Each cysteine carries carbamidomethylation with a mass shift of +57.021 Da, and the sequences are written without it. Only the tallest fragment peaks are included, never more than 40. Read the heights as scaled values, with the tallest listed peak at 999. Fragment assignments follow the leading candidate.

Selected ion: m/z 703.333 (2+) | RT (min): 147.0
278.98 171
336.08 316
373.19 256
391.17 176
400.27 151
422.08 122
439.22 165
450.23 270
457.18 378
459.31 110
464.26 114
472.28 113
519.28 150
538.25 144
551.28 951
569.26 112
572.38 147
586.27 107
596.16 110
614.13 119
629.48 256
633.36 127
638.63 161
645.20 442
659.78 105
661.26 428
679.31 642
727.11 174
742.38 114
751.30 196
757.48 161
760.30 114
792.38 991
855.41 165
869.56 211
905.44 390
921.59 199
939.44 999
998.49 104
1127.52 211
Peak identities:
- y3 +FQR, 450.23
- y4 +T, 551.28
- y5 +Q, 679.31
- y6 +L, 792.38
- y7 +F, 939.44
- y9 +GM, 1127.52
- b2 +YD, 278.98
- b3 +G, 336.08
- b5 +MF, 614.13
- b7 +LQ, 855.41
- b5-H2O, 596.16
- a4, 439.22
Leading candidate: YDGMFLQTFQR
Probability correct: 99%
Could also be: none
PTMs: none; Calculated monoisotopic mass: 1404.6496 Da; Share of listed intensity explained: 49%; Bonds covered: 7 of 10; Observed mass: 1404.651 Da; Stretches of unproven order: Y1-D2, F9-R11

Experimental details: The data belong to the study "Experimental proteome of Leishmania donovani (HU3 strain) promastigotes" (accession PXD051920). organism=Leishmania donovani. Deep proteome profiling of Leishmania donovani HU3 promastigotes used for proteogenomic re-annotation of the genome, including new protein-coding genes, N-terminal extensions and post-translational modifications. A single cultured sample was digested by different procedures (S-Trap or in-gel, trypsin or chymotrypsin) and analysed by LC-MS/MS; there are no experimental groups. Mid-log promastigotes lysed in SDS/urea buffer; S-Trap trypsin digestion or short-run SDS-PAGE in-gel digestion with trypsin or chymotrypsin; C18 desalting; nanoLC (180 min gradient, C18) on LTQ-Orbitrap Velos Pro, top-20 DDA with dynamic exclusion. Digestion enzyme: trypsin. These spectra were measured on LTQ Orbitrap Velos. Fragment m/z values are accurate only to about 0.5.